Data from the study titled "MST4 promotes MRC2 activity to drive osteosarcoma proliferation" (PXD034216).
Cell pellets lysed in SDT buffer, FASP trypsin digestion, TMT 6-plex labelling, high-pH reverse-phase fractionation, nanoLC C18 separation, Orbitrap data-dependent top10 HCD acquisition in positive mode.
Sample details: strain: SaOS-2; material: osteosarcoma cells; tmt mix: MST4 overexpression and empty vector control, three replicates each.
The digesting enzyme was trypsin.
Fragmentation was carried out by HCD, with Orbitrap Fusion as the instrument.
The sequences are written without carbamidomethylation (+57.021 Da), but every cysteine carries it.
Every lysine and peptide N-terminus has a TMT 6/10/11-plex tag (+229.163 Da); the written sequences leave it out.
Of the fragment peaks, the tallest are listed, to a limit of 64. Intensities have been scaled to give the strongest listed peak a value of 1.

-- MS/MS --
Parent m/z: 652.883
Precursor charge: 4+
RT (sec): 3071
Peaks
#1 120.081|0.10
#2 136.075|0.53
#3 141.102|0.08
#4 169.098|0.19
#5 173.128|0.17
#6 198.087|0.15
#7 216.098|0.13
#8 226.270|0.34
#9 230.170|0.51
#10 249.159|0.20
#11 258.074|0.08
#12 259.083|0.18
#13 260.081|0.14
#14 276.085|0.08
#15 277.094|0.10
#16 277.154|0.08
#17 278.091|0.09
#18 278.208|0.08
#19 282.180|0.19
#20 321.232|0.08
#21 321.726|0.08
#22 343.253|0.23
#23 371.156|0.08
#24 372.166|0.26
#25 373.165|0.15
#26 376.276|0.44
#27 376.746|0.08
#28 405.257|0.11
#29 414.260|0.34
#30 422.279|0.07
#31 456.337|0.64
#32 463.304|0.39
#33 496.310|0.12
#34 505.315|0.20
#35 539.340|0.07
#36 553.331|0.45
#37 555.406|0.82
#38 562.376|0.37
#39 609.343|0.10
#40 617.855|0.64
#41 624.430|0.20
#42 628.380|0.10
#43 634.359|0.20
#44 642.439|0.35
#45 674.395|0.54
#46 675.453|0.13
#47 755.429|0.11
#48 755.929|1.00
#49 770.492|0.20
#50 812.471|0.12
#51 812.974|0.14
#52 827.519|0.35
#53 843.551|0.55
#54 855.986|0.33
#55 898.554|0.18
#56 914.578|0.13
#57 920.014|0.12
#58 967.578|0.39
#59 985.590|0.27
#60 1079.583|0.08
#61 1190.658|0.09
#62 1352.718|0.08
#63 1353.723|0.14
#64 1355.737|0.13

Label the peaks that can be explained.
immonium Y 136.075
internal SQ-H2O 198.087
internal SQ 216.098
tag ion 230.170
internal IY-CO 249.159
internal IY 277.154
b1 343.253
y1 376.276
b2 456.337
y4++ 496.310
y2 505.315
y5++ 553.331
b3 555.406
y6-NH3++ 609.343
y6++ 617.855
b4-H2O 624.430
y3 634.359
b4 642.439
y7++ 674.395
y8++ 755.929
b5 770.492
y9++ 812.471
y9++ isotope 812.974
b6 827.519
y10++ 855.986
b7 898.554
y12++ 920.014
b8-H2O 967.578
b8 985.590

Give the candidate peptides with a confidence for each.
{"LLVSQGASIYIENKEEK": "firm, 99%"}

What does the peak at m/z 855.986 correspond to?
For m/z 855.986, the assignment is y10++: the last 10 residues (SIYIENKEEK), charge 2+.

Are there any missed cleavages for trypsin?
Total missed: 1 (after K14).